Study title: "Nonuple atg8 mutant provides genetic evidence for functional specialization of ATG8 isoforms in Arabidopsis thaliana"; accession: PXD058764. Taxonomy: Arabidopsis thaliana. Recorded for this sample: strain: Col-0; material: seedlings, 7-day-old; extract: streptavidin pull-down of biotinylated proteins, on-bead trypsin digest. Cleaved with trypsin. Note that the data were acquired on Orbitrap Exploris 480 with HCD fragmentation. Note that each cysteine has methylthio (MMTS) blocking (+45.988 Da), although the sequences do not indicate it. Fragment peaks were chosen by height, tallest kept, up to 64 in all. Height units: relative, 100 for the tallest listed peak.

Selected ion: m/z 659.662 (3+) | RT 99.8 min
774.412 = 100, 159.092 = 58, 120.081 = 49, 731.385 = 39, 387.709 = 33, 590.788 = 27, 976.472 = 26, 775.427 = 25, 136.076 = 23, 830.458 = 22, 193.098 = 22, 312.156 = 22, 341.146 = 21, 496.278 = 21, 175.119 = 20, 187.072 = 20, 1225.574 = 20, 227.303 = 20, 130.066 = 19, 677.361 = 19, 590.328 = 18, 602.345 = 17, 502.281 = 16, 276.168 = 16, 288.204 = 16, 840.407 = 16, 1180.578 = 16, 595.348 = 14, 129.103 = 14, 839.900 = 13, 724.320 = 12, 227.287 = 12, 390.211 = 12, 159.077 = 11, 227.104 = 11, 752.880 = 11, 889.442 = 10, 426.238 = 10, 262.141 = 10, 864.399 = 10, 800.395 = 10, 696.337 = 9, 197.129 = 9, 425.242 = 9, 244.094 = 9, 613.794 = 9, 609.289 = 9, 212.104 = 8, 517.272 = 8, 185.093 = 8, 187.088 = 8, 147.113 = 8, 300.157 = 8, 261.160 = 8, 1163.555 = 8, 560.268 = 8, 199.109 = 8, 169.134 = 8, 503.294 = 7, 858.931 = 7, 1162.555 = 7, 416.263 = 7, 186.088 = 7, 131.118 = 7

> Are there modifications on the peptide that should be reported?
No modification to report.

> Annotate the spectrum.
y_1 +R at 175.119, y_3 +SQ at 390.211, y_4 +I at 503.294, y_5 +S at 590.328, y_6 +S at 677.361, y_7 +P at 774.412, y_7++ at 387.709, y_8 +D at 889.442, y_9 +S at 976.472, y_10 +W at 1162.555, a_2 at 193.098, DLA internal at 300.157, PVD internal at 312.156, PVDL internal at 425.242, PVDLA internal at 496.278, PVDLAV internal at 595.348, Imm-Y at 136.076, Imm-W at 159.092, y_10 13C at 1163.555

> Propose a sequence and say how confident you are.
{"GYPVDLAVWSDPSSISQR": "99%"}

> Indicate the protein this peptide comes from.
TIP41-like protein (TIP41L, Q8VXY4), residues 256 to 273 (other genes whose proteins hold it: 2).

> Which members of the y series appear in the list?
y1, y3, y4, y5, y6, y7, y8, y9 and y10.

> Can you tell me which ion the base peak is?
That peak, m/z 774.412, is y_7: the last 7 residues (PSSISQR), charge 1+.